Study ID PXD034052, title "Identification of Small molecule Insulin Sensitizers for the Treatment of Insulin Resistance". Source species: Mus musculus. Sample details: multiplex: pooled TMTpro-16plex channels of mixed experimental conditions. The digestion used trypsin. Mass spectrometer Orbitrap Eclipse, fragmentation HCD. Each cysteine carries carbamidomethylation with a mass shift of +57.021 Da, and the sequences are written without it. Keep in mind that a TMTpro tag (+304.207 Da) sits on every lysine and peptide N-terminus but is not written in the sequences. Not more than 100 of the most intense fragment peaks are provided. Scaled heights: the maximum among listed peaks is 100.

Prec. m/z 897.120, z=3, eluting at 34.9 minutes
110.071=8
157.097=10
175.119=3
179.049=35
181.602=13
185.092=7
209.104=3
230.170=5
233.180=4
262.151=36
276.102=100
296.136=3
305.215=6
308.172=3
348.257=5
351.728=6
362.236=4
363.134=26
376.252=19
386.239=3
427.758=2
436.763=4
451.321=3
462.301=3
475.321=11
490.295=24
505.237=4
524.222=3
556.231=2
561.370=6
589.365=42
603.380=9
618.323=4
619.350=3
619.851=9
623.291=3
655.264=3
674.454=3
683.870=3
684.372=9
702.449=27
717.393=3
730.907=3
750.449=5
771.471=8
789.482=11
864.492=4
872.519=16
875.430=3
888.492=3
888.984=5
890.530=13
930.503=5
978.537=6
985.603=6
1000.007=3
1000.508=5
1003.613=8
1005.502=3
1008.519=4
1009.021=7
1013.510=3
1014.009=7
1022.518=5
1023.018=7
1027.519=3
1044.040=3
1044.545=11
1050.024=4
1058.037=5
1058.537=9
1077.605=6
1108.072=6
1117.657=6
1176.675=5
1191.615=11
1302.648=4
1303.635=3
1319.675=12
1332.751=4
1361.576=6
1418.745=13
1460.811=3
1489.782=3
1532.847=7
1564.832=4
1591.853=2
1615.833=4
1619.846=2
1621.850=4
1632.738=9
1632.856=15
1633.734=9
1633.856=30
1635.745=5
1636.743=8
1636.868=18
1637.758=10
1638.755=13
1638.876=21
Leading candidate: GQVLSTINTNQMNNSHAVISPC, very strong, 99%
Mods: only the fixed ones; Molecular formula: C105[13C]7H186N32[15N]2O38S2; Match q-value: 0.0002; Protein: Transducin beta-like protein 2 (Tbl2, Q9R099); Position in protein: 215-236; Precursor neutral mass: 2688.338 Da; Cleavage: one end was not made by the enzyme; Order not fixed by the main ion series: T9-N10, N13-H16, V18-I19
Identified fragments: 179.049 (y(1)), 276.102 (y(2)), 363.134 (y(3)), 362.236 (b(1)), 490.295 (b(2)), 589.365 (b(3)), 702.449 (b(4)), 789.482 (b(5)), 890.530 (b(6)), 1003.613 (b(7)), 1117.657 (b(8)), 1332.751 (b(10)), 1460.811 (b(11)), 1591.853 (b(12)), 1022.518 (b(16)++), 1058.037 (b(17)++), 771.471 (b(5)-H2O), 872.519 (b(6)-H2O), 985.603 (b(7)-H2O), 1013.510 (b(16)-H2O++), 1014.009 (b(16)-NH3++), 462.301 (a(2)), 561.370 (a(3)), 674.454 (a(4)), 157.097 (internal SP-CO), 185.092 (internal SP), 209.104 (internal HA), 296.136 (internal SHA), 308.172 (internal HAV), 110.071 (H immonium), 305.215 (intact tag), 1023.018 (b(16)++ M+1), 1058.537 (b(17)++ M+1)